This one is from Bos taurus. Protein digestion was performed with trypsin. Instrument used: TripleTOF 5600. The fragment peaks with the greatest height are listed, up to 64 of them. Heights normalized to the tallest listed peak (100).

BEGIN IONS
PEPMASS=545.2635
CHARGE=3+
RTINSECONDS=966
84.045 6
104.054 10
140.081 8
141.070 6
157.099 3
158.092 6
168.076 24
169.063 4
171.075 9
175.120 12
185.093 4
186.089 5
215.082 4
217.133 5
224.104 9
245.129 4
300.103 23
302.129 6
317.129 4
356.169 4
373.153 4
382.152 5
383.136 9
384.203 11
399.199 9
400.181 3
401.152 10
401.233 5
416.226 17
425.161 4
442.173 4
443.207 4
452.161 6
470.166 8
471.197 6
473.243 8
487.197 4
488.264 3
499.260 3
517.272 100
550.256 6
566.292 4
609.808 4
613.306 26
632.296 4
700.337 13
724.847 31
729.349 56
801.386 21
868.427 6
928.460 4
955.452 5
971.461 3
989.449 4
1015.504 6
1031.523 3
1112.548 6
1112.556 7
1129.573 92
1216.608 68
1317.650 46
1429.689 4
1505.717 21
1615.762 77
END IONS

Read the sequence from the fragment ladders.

From precursor m/z 545.2635 and charge 3+, the neutral mass comes to 1632.769 Da.

y series read C-terminus first; origin at water plus a proton (19.018):
y1 175.120: +156.102 = R
y ion 416.226: +241.106 = a gap (residues unknown)
y ion 517.272: +101.046 = T
y ion 632.296: +115.024 = D
y ion 729.349: +97.053 = P
y ion 1129.573: +400.224 = a gap (residues unknown)
y ion 1216.608: +87.035 = S
y ion 1317.650: +101.042 = T
y ion 1505.717: +188.067 = a gap, perhaps G + M, or S + T
From the last y ion to the whole peptide (MH+): 128.06 = Q

b ions read from the N-terminal end; the starting point is a proton (1.007):
b2 186.089: +185.082 = a gap, perhaps A + N, or G + Q
b3 317.129: +131.040 = M

From b 186.089, y 1505.717 and the neutral mass: 57.02 = G

Putting the steps together: QGMTS[gap 400.224]PDT[gap 241.106]R. This is not a full sequence.

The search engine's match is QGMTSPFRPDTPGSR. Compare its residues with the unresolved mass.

400.224 = PFR (calculated 400.222)
241.106 = PGS (calculated 241.106)
Calculated mass 1632.768 Da; observed 1632.769 Da.

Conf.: 99%
Matched peaks: {"175.12": "y1+", "416.23": "y4+", "517.27": "y5+", "632.30": "y6+", "729.35": "y7+", "1129.57": "y10+", "1216.61": "y11+", "1317.65": "y12+", "724.85": "y13++", "1505.72": "y14+", "186.09": "b2+", "317.13": "b3+", "245.13": "y2-NH3+", "399.20": "y4-NH3+", "499.26": "y5-H2O+", "356.17": "y7-H2O++", "868.43": "y8-NH3+", "1015.50": "y9-NH3+", "1112.55": "y10-NH3+", "168.08": "b2-H2O+", "169.06": "b2-NH3+", "300.10": "b3-NH3+", "401.15": "b4-NH3+", "487.20": "b5-H2O+", "550.26": "b10-H2O++", "158.09": "a2+", "157.10": "int. SP-CO", "185.09": "int. SP", "401.23": "int. PFR", "488.26": "int. SPFR", "613.31": "int. PFRPD", "84.05": "imm. Q-NH3", "104.05": "imm. M"}